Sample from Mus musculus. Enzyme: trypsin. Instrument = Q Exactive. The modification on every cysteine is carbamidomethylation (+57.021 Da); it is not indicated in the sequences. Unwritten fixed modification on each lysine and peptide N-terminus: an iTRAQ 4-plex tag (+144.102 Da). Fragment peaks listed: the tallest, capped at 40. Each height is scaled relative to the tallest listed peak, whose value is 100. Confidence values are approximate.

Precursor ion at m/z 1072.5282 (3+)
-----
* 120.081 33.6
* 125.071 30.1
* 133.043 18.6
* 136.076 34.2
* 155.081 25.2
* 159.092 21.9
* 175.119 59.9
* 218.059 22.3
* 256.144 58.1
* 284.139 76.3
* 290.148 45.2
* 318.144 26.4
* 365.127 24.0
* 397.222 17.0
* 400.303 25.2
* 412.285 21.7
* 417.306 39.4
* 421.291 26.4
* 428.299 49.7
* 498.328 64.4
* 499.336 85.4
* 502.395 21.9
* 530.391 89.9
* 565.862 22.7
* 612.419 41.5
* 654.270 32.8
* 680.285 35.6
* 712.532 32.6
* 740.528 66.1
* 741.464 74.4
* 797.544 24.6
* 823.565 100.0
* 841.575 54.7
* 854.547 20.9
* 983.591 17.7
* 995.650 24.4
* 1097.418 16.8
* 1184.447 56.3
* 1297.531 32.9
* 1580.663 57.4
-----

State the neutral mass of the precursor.
3214.563 Da; that is (m/z − 1.00728) times 3.

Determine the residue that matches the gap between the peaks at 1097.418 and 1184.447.
Observed 87.029, residue mass 87.032, matched to serine (S).

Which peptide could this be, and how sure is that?
KLPITPGYCGFIPWLSCQESSSEDR 99%

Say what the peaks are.
- b5-H2O, 823.565
- b2, 530.391
- int PW, 284.139
- b4, 740.528
- b7++, 498.328
- y1, 175.119
- int PW-CO, 256.144
- y13, 1580.663
- y10, 1184.447
- b5, 841.575
- y2, 290.148
- b1, 417.306
- y6, 680.285
- imm. Y, 136.076
- imm. F, 120.081
- y11, 1297.531
- a4, 712.532
- b5++, 421.291
- int PGY, 318.144
- int PG, 155.081
- b7, 995.650
- int CGF, 365.127
- int CG, 218.059
- imm. W, 159.092
- a2, 502.395
- b5-H2O++, 412.285
- imm. C(cam), 133.043
- int IPW, 397.222
- y9, 1097.418

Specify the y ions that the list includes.
y1, y2, y6, y9, y10, y11 and y13.

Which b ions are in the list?
b1, b2, b4, b5 and b7.

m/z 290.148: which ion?
The ion at m/z 290.148 is y2, corresponding to the last 2 residues (DR), charge 1+.